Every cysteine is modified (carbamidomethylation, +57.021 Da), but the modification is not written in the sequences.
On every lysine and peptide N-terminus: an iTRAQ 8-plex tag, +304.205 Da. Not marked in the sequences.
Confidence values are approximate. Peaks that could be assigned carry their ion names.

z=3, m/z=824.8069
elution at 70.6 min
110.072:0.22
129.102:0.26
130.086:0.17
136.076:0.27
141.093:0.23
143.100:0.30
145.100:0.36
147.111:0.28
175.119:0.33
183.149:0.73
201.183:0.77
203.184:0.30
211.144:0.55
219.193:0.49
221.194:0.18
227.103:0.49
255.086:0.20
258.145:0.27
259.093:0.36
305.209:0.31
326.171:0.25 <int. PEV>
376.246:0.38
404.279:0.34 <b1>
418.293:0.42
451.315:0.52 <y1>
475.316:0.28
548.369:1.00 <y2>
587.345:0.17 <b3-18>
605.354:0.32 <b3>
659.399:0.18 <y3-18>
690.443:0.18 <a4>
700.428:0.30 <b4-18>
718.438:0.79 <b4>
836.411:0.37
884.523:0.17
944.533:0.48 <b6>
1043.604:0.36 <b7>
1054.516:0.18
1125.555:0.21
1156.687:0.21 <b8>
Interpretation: VNSLPEVLPILNSDEPK [almost certain, 99%]
Calculated mass: 2471.4097 Da; Intensity explained: 36%; Protein's organism: Homo sapiens

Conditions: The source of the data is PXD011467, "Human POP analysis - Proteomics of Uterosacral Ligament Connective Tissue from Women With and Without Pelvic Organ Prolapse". In terms of species, the sample is from Homo sapiens. The sample: material: uterosacral ligament connective tissue. Enzyme: trypsin. The mass spectrometer was Q Exactive.